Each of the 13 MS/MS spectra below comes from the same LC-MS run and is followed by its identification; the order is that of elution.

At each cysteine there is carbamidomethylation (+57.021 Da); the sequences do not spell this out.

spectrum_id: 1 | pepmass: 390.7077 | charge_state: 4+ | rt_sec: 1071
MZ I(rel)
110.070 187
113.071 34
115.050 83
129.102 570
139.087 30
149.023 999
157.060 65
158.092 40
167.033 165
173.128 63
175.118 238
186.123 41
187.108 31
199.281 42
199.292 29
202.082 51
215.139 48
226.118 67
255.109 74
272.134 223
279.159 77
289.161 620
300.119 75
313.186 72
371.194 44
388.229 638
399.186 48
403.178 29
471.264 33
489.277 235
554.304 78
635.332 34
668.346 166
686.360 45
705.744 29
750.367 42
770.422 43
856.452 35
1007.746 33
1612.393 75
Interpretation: SNKKPSDVGGTTVNR - 0.90
Precursor mass error: -3.0 ppm
Order taken from the database: S1-N2, K3-V8, G9-T11
Marked peaks: {"y3+": 388.229, "y2+": 289.161, "y1+": 175.118, "y4+": 489.277, "y2-NH3+": 272.134, "internal-PSD": 300.119, "internal-KPS": 313.186, "b2+": 202.082, "internal-PSDV": 399.186, "y7-H2O+": 686.360, "y1-NH3+": 158.092, "b8+": 856.452, "y4-H2O+": 471.264}

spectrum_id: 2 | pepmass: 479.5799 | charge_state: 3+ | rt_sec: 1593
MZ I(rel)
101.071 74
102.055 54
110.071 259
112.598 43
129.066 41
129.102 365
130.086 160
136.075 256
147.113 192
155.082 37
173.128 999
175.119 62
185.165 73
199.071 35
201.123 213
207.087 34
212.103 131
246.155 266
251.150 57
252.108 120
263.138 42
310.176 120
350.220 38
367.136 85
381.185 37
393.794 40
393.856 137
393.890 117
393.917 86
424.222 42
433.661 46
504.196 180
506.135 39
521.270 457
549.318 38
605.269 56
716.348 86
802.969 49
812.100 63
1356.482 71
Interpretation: SLVIHNHDPNYK - 0.90
Precursor mass error: -2.0 ppm
Organism: Schistosoma mansoni
Order taken from the database: S1-L2, V3-D8
Marked peaks: {"a2+": 173.128, "y4+": 521.270, "y1-H2O+": 129.102, "immonium H": 110.071, "immonium Y": 136.075, "b2+": 201.123, "y1+": 147.113, "internal-HNHD": 504.196, "y1-NH3+": 130.086, "internal-PN": 212.103, "internal-HN": 252.108, "y2+": 310.176, "internal-NHD": 367.136, "internal-IH": 251.150, "y3+": 424.222, "internal-VIH": 350.220}

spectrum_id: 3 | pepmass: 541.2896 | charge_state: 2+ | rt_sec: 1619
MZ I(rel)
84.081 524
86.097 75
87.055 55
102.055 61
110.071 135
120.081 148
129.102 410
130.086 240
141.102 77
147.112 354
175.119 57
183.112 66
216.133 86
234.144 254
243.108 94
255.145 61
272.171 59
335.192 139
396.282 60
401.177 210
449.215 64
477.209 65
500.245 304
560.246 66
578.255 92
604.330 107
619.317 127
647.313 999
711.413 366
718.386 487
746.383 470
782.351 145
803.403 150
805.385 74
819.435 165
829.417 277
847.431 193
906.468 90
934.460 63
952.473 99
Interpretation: REDVFVTSK isolated at M+1 - 0.90
Order taken from the database: R1-D3
Marked peaks: {"b5+": 647.313, "immonium K-NH3": 84.081, "a6+": 718.386, "b6+": 746.383, "y1-H2O+": 129.102, "y1+": 147.112, "b4+": 500.245, "b7-H2O+": 829.417, "y2+": 234.144, "y1-NH3+": 130.086, "b3+": 401.177, "b7+": 847.431, "a7+": 819.435, "immonium F": 120.081, "y3+": 335.192, "a5+": 619.317, "a8+": 906.468, "y2-H2O+": 216.133, "b8+": 934.460, "immonium E": 102.055}

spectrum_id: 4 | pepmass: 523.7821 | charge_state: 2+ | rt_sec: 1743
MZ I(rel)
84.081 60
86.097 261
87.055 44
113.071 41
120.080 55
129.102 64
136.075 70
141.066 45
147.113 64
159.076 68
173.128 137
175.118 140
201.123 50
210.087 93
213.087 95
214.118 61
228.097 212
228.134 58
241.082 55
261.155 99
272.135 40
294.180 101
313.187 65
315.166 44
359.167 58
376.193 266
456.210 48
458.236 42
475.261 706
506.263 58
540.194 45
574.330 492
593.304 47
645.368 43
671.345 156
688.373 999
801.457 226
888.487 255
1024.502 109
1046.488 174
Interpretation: ASSLNVVSNR - 0.99
Precursor mass error: -1.9 ppm
Organism: Schistosoma mansoni
Order taken from the database: A1-S2, S8-N9
Marked peaks: {"y6+": 688.373, "y4+": 475.261, "y5+": 574.330, "y3+": 376.193, "immonium L/I": 86.097, "y8+": 888.487, "y7+": 801.457, "b3-H2O+": 228.097, "y6-NH3+": 671.345, "y1+": 175.118, "internal-SL-CO": 173.128, "b2+": 159.076, "internal-NVV": 313.187, "internal-NV": 214.118, "internal-LN": 228.134, "y3-NH3+": 359.167, "internal-SL": 201.123, "b5-NH3+": 456.210, "b2-H2O+": 141.066, "internal-SLN": 315.166, "immonium N": 87.055, "y4-NH3+": 458.236, "y2-NH3+": 272.135}

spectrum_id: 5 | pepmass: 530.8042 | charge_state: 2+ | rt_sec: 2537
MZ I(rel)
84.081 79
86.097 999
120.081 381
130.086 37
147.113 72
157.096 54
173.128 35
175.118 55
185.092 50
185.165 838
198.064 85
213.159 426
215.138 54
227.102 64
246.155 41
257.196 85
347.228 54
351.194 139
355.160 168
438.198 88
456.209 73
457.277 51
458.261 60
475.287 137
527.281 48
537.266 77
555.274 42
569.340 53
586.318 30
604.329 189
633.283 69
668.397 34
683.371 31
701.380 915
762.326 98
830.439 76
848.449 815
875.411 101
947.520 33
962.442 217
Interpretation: IVFPEQTVK - 0.99
Precursor mass error: -2.4 ppm
Order taken from the database: T7-V8
Marked peaks: {"immonium L/I": 86.097, "y6+": 701.380, "a2+": 185.165, "y7+": 848.449, "b2+": 213.159, "immonium F": 120.081, "y5+": 604.329, "internal-PEQ": 355.160, "y6++": 351.194, "y4+": 475.287, "immonium K-NH3": 84.081, "y7-H2O+": 830.439, "internal-PEQT": 456.209, "y1+": 147.113, "internal-PE": 227.102, "y4-NH3+": 458.261, "y3+": 347.228, "b4+": 457.277, "internal-PEQTV": 555.274, "y1-NH3+": 130.086, "y8+": 947.520, "y6-H2O+": 683.371, "b5+": 586.318}

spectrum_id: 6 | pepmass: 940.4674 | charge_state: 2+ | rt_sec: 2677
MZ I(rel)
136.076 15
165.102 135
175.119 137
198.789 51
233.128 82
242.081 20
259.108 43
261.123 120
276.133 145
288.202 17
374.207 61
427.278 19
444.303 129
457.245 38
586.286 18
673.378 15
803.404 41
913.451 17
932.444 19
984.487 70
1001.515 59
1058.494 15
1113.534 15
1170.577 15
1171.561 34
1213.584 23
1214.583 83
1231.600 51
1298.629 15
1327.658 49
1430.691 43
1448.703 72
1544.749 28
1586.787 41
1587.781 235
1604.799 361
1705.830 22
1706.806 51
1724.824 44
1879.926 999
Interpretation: FQPYLTEAQENDLRR - 0.90
Precursor mass error: -1.2 ppm
Organism: Schistosoma mansoni
Order taken from the database: F1-Q2, P3-L5, T6-E7, A8-E10, N11-D12, L13-R14
Marked peaks: {"precursor+": 1879.926, "y13+": 1604.799, "y13-NH3+": 1587.781, "b2+": 276.133, "y1+": 175.119, "y3+": 444.303, "internal-PY": 261.123, "y10-NH3+": 1214.583, "internal-PY-CO": 233.128, "y8-NH3+": 984.487, "internal-PYL": 374.207, "y8+": 1001.515, "y10+": 1231.600, "y11-NH3+": 1327.658, "b2-NH3+": 259.108, "y13-H2O+": 1586.787, "y10-H2O+": 1213.584, "b14+": 1705.830, "b8-H2O+": 932.444, "y3-NH3+": 427.278, "y7-NH3+": 913.451, "immonium Y": 136.076, "y5+": 673.378, "y9-NH3+": 1113.534}

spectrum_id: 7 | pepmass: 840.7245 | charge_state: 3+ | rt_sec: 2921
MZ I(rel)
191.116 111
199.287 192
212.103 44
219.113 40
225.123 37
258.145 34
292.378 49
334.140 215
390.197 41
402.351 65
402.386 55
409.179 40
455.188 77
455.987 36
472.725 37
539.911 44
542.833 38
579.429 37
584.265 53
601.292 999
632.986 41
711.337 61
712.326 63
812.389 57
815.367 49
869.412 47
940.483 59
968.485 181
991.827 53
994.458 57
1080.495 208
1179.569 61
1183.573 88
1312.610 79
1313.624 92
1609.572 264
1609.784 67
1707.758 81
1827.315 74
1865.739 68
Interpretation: FADILDHGVTNEQSTYQPNNEK - 0.90
Precursor mass error: -1.9 ppm
Organism: Schistosoma mansoni
Order taken from the database: F1-A2, I4-H7, T10-N11, S14-Q17, P18-N19, N20-K22
Marked peaks: {"y5+": 601.292, "b3+": 334.140, "y9+": 1080.495, "b9+": 968.485, "a2+": 191.116, "b12+ isotope": 1313.624, "b11+": 1183.573, "b12+": 1312.610, "internal-PNNE": 455.188, "y6-NH3+": 712.326, "y6-H2O+": 711.337, "a9+": 940.483, "b7+": 812.389, "y5-NH3+": 584.265, "b8+": 869.412, "internal-PN": 212.103, "y3+": 390.197, "b2+": 219.113, "internal-DHGV": 409.179, "y2-H2O+": 258.145}

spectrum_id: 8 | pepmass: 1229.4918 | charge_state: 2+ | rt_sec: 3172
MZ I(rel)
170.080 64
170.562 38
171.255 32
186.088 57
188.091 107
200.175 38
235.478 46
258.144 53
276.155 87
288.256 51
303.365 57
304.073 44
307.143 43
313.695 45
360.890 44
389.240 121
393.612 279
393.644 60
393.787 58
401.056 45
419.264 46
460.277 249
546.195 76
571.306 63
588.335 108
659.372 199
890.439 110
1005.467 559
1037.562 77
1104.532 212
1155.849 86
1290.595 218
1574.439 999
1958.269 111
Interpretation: NADM(ox)SDDM(ox)QQDAVDCAAQALEK - 0.90
Precursor mass error: -1.6 ppm
Order taken from the database: N1-A2, D3-Q10, D11-A12, C15-A16, E21-K22
Marked peaks: {"y9+": 1005.467, "y4+": 460.277, "y12+": 1290.595, "y10+": 1104.532, "y6+": 659.372, "y3+": 389.240, "y8+": 890.439, "y5+": 588.335, "y2+": 276.155, "y5-NH3+": 571.306, "b2+": 186.088, "y2-H2O+": 258.144}

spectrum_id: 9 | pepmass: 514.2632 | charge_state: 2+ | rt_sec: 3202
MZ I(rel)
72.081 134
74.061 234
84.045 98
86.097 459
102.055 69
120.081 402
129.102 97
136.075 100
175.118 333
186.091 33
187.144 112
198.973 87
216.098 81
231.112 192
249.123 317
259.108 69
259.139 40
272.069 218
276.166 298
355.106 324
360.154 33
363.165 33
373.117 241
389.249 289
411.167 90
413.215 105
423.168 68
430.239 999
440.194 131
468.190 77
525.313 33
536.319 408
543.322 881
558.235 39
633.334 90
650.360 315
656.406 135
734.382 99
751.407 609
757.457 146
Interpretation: EFTNFLTR - 0.99
Precursor mass error: -1.6 ppm
Organism: Schistosoma mansoni
Order taken from the database: E1-F2
Marked peaks: {"y6+": 751.407, "immonium L/I": 86.097, "y4+": 536.319, "immonium F": 120.081, "y1+": 175.118, "a2+": 249.123, "y5+": 650.360, "y2+": 276.166, "y3+": 389.249, "immonium T": 74.061, "y6-NH3+": 734.382, "immonium E-H2O": 84.045, "y5-NH3+": 633.334, "internal-TN": 216.098, "a1+": 102.055, "b2-H2O+": 259.108, "y2-NH3+": 259.139, "b3-H2O+": 360.154, "internal-FTN": 363.165}

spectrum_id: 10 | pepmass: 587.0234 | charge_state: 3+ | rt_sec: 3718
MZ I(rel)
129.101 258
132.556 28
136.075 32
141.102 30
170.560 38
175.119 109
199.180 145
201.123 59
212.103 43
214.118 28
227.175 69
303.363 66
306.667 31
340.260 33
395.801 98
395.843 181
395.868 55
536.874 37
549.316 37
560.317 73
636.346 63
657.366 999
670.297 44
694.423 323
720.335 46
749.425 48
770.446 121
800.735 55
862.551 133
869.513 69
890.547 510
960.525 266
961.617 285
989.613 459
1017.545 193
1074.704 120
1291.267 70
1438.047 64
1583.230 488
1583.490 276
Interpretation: DIVRPLPVVLPNSALR - 0.90
Precursor mass error: -1.8 ppm
Order taken from the database: D1-L6, P7-V8, N12-L15
Marked peaks: {"y6+": 657.366, "b8+": 890.547, "b9+": 989.613, "b6+": 694.423, "a9+": 961.617, "a8+": 862.551, "y7+": 770.446, "y1+": 175.119, "y5+": 560.317, "y8+": 869.513, "a2+": 201.123, "internal-PN": 212.103}

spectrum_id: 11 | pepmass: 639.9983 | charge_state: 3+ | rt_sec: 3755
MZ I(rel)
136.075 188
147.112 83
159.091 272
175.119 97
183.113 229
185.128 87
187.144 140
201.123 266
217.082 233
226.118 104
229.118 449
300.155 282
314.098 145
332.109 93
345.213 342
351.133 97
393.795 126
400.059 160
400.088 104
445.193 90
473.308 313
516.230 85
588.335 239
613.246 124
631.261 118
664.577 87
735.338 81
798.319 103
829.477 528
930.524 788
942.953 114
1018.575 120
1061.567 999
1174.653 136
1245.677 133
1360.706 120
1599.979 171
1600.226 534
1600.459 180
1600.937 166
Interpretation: IDSEIDALMTGALDKPTK - 0.99
Precursor mass error: -1.8 ppm
Order taken from the database: I1-D2, S3-E4, G11-L13, P16-T17
Marked peaks: {"y10+": 1061.567, "y9+": 930.524, "y8+": 829.477, "b2+": 229.118, "y3+": 345.213, "y4+": 473.308, "internal-IDA": 300.155, "a2+": 201.123, "y5+": 588.335, "internal-SE": 217.082, "internal-DSE-H2O": 314.098, "y11+": 1174.653, "y12+": 1245.677, "y13+": 1360.706, "internal-DSE": 332.109, "b4+": 445.193, "internal-AL": 185.128, "y1+": 147.112}

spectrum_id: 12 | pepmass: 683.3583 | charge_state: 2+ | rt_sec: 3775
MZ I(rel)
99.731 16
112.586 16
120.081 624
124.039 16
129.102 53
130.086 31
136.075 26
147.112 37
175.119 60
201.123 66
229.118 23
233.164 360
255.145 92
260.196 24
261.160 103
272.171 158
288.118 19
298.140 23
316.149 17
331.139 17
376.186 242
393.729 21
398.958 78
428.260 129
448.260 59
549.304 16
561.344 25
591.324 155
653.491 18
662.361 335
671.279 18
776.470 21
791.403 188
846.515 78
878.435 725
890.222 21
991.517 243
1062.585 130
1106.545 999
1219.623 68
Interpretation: VGM(ox)SEATLLGMLK - 0.90
Precursor mass error: -1.7 ppm
Organism: Schistosoma mansoni
Order taken from the database: V1-M3, S4-E5, A6-L8, G10-M11
Marked peaks: {"y10+": 1062.585, "y8+": 846.515, "b12+": 1219.623, "y4+": 448.260, "a2+": 129.102, "y1+": 147.112, "y1-NH3+": 130.086, "y5+": 561.344, "y2+": 260.196}
Apparently also in the isolation window: FLDLSEAYGVPR [z=2] - y1+ 175.119, b2+ 261.160, y2+ 272.171, b3+ 376.186, y4+ 428.260, y5+ 591.324, y6+ 662.361, y7+ 791.403, y8+ 878.435, y9+ 991.517, y10+ 1106.545

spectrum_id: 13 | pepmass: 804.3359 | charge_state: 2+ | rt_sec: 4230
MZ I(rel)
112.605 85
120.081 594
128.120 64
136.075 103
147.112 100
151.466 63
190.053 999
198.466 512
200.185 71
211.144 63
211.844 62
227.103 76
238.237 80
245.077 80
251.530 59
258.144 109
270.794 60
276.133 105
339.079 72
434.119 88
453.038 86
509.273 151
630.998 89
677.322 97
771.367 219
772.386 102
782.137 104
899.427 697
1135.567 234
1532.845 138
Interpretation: (ac)-M(ox)EDFQGAFDSFQK - 0.99
Precursor mass error: -2.3 ppm
Organism: Schistosoma mansoni
Order taken from the database: E2-D3, F4-Q5, G6-A7, F8-D9, S10-Q12
Marked peaks: {"b1+": 190.053, "y8+": 899.427, "immonium F": 120.081, "y6+": 771.367, "y4+": 509.273, "y2-NH3+": 258.144, "internal-FQ": 276.133, "y1+": 147.112, "b3+": 434.119, "internal-ED": 245.077}

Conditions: Source organism: Schistosoma mansoni. Conditions of this sample: material: esophageal fragment of adult worm; time: adult, 45 days after mouse infection. Digestion: trypsin. MS used: Q Exactive HF.